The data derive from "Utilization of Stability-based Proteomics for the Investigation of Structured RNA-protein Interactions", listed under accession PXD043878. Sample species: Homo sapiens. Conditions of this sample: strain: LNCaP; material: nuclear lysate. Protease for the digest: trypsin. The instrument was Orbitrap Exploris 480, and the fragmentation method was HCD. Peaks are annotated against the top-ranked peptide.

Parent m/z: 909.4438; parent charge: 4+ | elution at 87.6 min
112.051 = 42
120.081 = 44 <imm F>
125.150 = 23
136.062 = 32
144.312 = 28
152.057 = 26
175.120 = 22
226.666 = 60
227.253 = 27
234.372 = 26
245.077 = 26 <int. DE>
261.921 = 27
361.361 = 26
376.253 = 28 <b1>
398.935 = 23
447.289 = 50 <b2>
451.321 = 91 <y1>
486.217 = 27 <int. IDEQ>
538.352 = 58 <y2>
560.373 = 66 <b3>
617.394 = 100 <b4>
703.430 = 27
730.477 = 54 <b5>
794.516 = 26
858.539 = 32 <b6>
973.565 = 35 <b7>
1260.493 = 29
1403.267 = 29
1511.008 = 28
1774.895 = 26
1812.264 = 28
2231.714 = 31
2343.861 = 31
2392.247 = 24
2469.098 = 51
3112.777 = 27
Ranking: {"[TMTpro]-AALGLQDSDDEDAAVDIDEQIESMFNSK[TMTpro]": "90%"}
Chemical formula: C141[13C]14H246N34[15N]4O59S
Theoretical neutral mass: 3633.7489 Da
Bond coverage: 9 of 27
Precursor neutral mass: 3633.746 Da
Residues whose order the peaks leave open: S8-N26